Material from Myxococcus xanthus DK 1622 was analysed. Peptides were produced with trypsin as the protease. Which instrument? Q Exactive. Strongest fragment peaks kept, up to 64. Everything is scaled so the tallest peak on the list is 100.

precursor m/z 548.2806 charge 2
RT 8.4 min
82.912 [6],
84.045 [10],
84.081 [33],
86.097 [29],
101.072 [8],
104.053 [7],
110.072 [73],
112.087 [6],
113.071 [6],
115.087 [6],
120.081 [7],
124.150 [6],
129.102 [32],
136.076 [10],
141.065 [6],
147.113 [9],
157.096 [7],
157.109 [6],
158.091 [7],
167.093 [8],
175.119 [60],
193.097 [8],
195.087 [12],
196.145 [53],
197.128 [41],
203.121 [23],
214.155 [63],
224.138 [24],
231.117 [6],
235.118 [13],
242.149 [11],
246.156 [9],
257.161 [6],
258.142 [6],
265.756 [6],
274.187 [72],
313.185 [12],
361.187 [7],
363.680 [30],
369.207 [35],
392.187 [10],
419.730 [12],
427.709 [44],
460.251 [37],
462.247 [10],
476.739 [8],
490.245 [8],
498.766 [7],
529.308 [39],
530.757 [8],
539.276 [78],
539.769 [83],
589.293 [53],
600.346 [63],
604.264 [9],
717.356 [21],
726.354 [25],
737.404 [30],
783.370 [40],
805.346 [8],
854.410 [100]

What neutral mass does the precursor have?
Multiplying (m/z − 1.00728) by 2 gives a neutral mass of 1094.547 Da.

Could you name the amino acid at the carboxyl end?
The residue is arginine (R).

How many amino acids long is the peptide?
Peptide length = 10 residues.

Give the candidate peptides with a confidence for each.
{"QLAGHEGEVR": "99%"}

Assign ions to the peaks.
ion	m/z
y1	175.119
y2	274.187
y4	460.251
y5	589.293
y6	726.354
y6²⁺	363.680
y7	783.370
y7²⁺	392.187
y8	854.410
y8²⁺	427.709
b2	242.149
b3	313.185
y1-H2O	157.109
y1-NH3	158.091
y2-NH3	257.161
b2-H2O	224.138
b5-NH3	490.245
b8-NH3	805.346
a1	101.072
a2	214.155
prec-H2O²⁺	539.276
prec-NH3²⁺	539.769
int. GH-CO	167.093
int. GH	195.087
E-H2O immonium	84.045
L/I immonium	86.097
H immonium	110.072
R-NH3 immonium	112.087

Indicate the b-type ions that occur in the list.
b2 and b3.

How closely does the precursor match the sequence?
Computed m/z 548.2807, giving -0.2 ppm error.